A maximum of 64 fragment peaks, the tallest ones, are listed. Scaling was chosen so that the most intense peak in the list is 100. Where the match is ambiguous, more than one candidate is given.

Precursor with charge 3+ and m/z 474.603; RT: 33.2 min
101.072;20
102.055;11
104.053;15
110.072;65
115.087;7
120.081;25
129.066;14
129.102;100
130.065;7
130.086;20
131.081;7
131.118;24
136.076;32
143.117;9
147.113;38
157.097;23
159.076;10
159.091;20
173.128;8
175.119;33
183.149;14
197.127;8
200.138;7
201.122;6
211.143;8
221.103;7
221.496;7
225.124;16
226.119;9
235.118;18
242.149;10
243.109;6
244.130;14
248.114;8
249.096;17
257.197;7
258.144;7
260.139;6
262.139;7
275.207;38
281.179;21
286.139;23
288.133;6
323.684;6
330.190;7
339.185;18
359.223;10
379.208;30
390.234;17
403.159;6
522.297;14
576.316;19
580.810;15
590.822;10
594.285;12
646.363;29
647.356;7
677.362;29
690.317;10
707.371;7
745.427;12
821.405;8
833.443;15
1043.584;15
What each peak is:
129.102	y1-H2O
110.072	Imm-H
275.207	y2
147.113	y1
379.208	b3
677.362	y5
646.363	b6
159.091	Imm-W
101.072	Imm-Q
130.086	y1-NH3
576.316	y4
339.185	y5^2+
390.234	y3
225.124	b2-NH3
833.443	y7
1043.584	y9
522.297	y9^2+
745.427	b7
590.822	y10^2+
242.149	b2
258.144	int(GVT)
257.197	y2-H2O
323.684	b6^2+
403.159	int(TWD)
Candidates, best first:
#1 LQHPLGVTWDKK - 0.99
Molecular formula: C66H104N18O17
Share of listed intensity explained: 53%
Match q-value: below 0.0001
Protein's organism: Homo sapiens

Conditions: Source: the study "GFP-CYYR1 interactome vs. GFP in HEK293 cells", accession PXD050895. Sample source (organism): Homo sapiens. Digest: trypsin. Fragment spectra were generated by HCD and measured on Q Exactive HF-X.